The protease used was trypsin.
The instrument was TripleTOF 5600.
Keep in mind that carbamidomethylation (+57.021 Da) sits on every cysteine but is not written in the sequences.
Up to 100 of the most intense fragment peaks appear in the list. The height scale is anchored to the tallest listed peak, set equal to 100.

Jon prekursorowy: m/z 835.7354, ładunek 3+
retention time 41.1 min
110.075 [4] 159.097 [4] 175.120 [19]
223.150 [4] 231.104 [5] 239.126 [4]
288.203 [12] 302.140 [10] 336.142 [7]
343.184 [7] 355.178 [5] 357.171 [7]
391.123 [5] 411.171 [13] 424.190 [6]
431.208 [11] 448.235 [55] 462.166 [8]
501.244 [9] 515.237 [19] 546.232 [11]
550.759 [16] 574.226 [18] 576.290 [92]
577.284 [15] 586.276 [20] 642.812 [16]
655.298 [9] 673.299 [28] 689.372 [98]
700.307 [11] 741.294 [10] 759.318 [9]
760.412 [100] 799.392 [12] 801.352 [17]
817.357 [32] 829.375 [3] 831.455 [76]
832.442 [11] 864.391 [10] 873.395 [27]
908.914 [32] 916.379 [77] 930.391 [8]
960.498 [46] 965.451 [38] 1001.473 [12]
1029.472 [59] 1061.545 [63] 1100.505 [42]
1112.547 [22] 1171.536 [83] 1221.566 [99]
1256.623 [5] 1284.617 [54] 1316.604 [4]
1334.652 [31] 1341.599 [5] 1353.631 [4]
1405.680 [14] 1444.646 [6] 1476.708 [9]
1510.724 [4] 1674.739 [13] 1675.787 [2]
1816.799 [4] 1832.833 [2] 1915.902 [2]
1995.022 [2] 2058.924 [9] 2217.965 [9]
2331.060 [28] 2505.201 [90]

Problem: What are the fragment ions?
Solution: y6 at 760.412, y10 at 1221.566, y5 at 689.372, y4 at 576.290, b12 at 1171.536, b9 at 916.379, y7 at 831.455, y9 at 1061.545, b10 at 1029.472, y3 at 448.235, b13 at 1284.617, y8 at 960.498, b11 at 1100.505, b19++ at 965.451, b18++ at 908.914, y11 at 1334.652, b6 at 673.299, b22 at 2331.060, b17++ at 873.395, b12++ at 586.276, y1 at 175.120, b10++ at 515.237, b5 at 574.226, b8 at 801.352, b13++ at 642.812, b11++ at 550.759, y12 at 1405.680, b16 at 1674.739, a10 at 1001.473, y2 at 288.203, a5 at 546.232, y3-NH3 at 431.208, b17-H2O++ at 864.391, y13 at 1476.708, b21 at 2217.965, internal CTEA at 462.166, b14 at 1444.646, a13 at 1256.623, b18 at 1816.799

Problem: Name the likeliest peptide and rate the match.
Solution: DTHGYVGADLAALCTEAALQCIR
How sure: 99%

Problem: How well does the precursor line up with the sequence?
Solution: Referenced to the computed m/z of 835.7335, the error is +2.2 ppm.

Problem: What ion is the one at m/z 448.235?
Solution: The signal at m/z 448.235 is annotated y3: the last 3 residues (CIR), charge 1+.

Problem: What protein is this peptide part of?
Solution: Cell division control protein 48 homolog A (CDC48A, P54609), residues 405 to 427 (shared; other genes: 7).

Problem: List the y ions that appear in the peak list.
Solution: y1, y2, y3, y4, y5, y6, y7, y8, y9, y10, y11, y12 and y13.